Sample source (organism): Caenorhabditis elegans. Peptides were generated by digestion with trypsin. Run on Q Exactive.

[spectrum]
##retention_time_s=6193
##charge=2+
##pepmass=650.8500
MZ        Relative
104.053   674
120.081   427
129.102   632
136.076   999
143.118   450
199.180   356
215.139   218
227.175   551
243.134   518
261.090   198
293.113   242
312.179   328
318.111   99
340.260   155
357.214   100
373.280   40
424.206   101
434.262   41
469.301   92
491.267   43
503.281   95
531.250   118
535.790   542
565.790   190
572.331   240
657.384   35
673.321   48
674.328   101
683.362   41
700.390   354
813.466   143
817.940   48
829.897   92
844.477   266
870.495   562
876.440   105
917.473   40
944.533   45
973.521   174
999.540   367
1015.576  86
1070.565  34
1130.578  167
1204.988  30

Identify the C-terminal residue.
Arginine, i.e. R.

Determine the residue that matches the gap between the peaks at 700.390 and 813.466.
Observed difference: 113.076. Matching residue: leucine or isoleucine (L/I). Residue mass: 113.084.

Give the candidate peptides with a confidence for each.
GLMEGLQFIHR
Reliability: strong, 90%

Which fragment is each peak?
mz,ion
104.05,M immonium
870.50,y7
143.12,a2
120.08,F immonium
999.54,y8
700.39,y5
312.18,y2
572.33,y4
261.09,ME internal
565.79,y9^2+
1130.58,y9
813.47,y6
318.11,MEG internal
491.27,y8-H2O^2+
683.36,y5-NH3

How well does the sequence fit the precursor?
With a calculated m/z of 650.8452, the error comes to +7.4 ppm.

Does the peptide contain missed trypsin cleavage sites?
Zero missed sites.